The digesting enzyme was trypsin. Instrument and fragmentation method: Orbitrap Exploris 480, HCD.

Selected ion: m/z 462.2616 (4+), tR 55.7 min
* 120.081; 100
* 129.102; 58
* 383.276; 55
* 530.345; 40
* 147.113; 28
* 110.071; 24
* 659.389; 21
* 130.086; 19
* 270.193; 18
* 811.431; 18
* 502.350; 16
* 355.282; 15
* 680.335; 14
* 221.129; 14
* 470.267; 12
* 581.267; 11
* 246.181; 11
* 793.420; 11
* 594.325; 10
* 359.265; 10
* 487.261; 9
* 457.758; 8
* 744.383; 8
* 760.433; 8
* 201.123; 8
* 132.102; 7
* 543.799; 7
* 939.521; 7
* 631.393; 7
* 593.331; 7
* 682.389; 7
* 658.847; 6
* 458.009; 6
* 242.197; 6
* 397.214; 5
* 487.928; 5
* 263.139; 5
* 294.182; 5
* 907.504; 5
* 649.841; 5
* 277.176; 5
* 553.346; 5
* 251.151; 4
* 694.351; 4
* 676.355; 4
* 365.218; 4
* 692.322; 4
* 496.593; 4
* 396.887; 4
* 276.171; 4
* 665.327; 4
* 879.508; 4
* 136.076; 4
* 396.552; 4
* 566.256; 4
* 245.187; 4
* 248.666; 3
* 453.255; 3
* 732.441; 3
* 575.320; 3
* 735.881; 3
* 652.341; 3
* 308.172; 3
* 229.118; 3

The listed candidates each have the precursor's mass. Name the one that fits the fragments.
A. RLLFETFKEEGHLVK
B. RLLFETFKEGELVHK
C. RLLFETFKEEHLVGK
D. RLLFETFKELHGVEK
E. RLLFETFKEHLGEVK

Pick A, RLLFETFKEEGHLVK. Matched ions (b and y): 22 for A, 16 for B, 17 for C, 15 for D and 16 for E.

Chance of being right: 99%
Explained peaks:
m/z 147.113: y1
m/z 246.181: y2
m/z 359.265: y3
m/z 248.666: y4++
m/z 553.346: y5
m/z 277.176: y5++
m/z 682.389: y6
m/z 811.431: y7
m/z 939.521: y8
m/z 470.267: y8++
m/z 543.799: y9++
m/z 594.325: y10++
m/z 396.552: y10+++
m/z 658.847: y11++
m/z 270.193: b2
m/z 383.276: b3
m/z 530.345: b4
m/z 659.389: b5
m/z 760.433: b6
m/z 907.504: b7
m/z 744.383: b12++
m/z 496.593: b12+++
m/z 129.102: y1-H2O
m/z 130.086: y1-NH3
m/z 793.420: y7-H2O
m/z 397.214: y7-H2O++
m/z 649.841: y11-H2O++
m/z 242.197: a2
m/z 355.282: a3
m/z 502.350: a4
m/z 631.393: a5
m/z 732.441: a6
m/z 879.508: a7
m/z 457.758: parent-H2O++++
m/z 458.009: parent-NH3++++
m/z 251.151: internal-HL
m/z 276.171: internal-FK
m/z 308.172: internal-GHL
m/z 110.071: Imm-H
m/z 120.081: Imm-F
m/z 396.887: y10+++ isotope